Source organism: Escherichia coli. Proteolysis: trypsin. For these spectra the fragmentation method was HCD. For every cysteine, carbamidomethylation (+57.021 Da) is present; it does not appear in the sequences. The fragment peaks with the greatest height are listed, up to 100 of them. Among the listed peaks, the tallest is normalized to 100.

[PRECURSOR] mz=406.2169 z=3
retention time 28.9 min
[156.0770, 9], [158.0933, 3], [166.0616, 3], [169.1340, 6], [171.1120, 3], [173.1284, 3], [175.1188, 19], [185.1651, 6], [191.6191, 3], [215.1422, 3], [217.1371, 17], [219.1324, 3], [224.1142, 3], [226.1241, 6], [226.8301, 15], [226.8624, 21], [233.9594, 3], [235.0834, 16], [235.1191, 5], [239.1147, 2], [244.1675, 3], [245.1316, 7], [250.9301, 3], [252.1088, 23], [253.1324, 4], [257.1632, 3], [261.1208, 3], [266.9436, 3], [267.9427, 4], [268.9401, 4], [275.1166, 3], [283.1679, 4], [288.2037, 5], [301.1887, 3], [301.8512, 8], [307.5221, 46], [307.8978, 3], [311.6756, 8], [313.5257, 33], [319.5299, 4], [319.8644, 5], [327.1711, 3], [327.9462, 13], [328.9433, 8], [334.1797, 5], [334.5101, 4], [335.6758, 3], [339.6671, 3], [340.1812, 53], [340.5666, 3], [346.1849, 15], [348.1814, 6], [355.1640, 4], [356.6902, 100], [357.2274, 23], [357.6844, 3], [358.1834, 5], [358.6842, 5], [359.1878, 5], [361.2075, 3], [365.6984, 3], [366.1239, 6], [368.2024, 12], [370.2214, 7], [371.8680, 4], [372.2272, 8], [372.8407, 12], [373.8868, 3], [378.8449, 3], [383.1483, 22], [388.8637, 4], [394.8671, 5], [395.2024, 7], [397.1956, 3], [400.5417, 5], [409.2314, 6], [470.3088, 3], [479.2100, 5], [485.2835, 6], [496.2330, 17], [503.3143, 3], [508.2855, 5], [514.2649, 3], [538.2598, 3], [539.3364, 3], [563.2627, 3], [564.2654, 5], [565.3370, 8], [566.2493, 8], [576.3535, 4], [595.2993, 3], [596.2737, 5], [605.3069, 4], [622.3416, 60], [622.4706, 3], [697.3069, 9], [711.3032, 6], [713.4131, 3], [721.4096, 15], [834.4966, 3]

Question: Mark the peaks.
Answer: {"y1 +H": 156.0770, "y2 +P": 253.1324, "y3 +R": 409.2314, "y5++ +GV": 283.1679, "y6 +G": 622.3416, "y6++": 311.6756, "y7 +V": 721.4096, "y7++": 361.2075, "y8 +L": 834.4966, "y10+++ +HM": 368.2024, "b2 +NH": 252.1088, "b3 +M": 383.1483, "b4 +L": 496.2330, "b5 +V": 595.2993, "y2-H2O": 235.1191, "y6-NH3": 605.3069, "b2-NH3": 235.0834, "b3-NH3": 366.1239, "b4-NH3": 479.2100, "a2": 224.1142, "parent-NH3+++": 400.5417, "int. GGVR": 370.2214}

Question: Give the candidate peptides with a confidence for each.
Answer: NHMLVGGVRPH [secure, 99%]